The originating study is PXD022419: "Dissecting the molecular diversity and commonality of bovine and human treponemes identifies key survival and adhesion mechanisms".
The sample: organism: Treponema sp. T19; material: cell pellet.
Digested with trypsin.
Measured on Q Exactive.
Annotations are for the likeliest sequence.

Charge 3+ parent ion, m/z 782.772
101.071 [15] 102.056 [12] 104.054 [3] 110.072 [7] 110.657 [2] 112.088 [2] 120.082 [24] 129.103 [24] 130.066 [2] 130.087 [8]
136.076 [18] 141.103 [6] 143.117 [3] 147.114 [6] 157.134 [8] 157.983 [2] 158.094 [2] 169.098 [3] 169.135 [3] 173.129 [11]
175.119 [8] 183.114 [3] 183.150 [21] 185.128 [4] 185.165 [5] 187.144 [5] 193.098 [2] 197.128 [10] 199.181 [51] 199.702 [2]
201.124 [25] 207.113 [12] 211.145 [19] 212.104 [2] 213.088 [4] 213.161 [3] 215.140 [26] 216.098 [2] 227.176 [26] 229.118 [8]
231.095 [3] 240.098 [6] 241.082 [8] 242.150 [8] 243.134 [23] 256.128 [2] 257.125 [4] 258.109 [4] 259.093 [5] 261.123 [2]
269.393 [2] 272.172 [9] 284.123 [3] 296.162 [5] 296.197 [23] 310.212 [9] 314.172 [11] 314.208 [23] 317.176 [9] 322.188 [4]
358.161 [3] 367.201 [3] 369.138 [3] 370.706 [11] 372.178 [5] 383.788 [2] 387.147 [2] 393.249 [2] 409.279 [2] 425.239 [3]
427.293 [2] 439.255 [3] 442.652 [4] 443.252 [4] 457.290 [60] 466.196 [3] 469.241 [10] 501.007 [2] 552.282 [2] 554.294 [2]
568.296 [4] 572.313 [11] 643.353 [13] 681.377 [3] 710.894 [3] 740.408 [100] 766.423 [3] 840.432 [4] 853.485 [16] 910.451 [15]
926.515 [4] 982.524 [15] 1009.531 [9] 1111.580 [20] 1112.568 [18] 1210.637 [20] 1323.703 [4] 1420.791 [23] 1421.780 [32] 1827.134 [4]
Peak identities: y1 = 175.119, y2 = 272.172, y4 = 457.290, y5 = 572.313, y6 = 643.353, y7 = 740.408, y7++ = 370.706, y8 = 853.485, y9 = 982.524, y10 = 1111.580, y11 = 1210.637, y13 = 1420.791, y13++ = 710.894, b2 = 227.176, b3 = 314.208, b4 = 427.293, b8 = 926.515, y1-NH3 = 158.094, y14-NH3++ = 766.423, b3-H2O = 296.197, b4-H2O = 409.279, a2 = 199.181, internal PA-CO = 141.103, internal PA = 169.098, internal LS-CO = 173.129, internal LS-H2O = 183.114, internal PL-CO = 183.150, internal LV-CO = 185.165, internal LS = 201.124, internal PL = 211.145, internal LV = 213.161, internal LE-CO = 215.140, internal VE = 229.118, internal EQ-H2O = 240.098, internal EE-H2O = 241.082, internal LE = 243.134, internal EQ = 258.109, internal EE = 259.093, internal PAD = 284.123, internal PLV = 310.212, internal VEE = 358.161, internal LEE = 372.178, internal PLVE = 439.255, internal SLLE = 443.252, internal PADGK = 469.241, internal PLVEE = 568.296, Q immonium = 101.071, E immonium = 102.056, R-NH3 immonium = 112.088
Shortlist:
  ILSLLEEQPLVEEIPADGKPR, 0.99
Calculated mass: 2345.2842 Da | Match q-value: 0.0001 | Source protein: Thiol reductant ABC exporter, CydC subunit (HMPREF9195_02274, A0AA87NP37)